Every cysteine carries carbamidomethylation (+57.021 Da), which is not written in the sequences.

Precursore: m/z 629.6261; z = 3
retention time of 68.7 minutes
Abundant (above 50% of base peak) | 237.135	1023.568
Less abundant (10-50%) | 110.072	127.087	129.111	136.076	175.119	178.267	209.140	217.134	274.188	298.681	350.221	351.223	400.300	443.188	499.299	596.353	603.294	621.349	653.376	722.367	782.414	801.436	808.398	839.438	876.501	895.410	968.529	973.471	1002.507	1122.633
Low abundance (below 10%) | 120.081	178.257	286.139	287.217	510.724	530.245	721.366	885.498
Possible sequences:
#1 PFGGHM(+15.99)QNYGEGPPVQR (0.98)
Formula: C82H119N25O25S; Monoisotopic mass: 1885.8530 Da; Precursor mass error: +1.9 ppm; Cleavages seen: 8 of 16; Source protein: Succinate dehydrogenase flavoprotein subunit (sdhA, Q2K3E5); Protein positions: 130-146; Observed mass: 1885.856 Da; Order not fixed by the main ion series: F2-N8, P14-Q16
What each peak is: 175.12: y1 | 499.30: y4 | 596.35: y5 | 298.68: y5^2 | 653.38: y6 | 782.41: y7 | 839.44: y8 | 1002.51: y9 | 895.41: y16^2 | 443.19: b8^2 | 217.13: a2 | 110.07: Imm-H | 120.08: Imm-F | 136.08: Imm-Y

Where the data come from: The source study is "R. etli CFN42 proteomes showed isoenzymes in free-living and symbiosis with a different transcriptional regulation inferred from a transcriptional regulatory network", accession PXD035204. Organism of origin: Rhizobium etli CFN 42. Protease: trypsin. Fragment spectra were generated by HCD and measured on LTQ.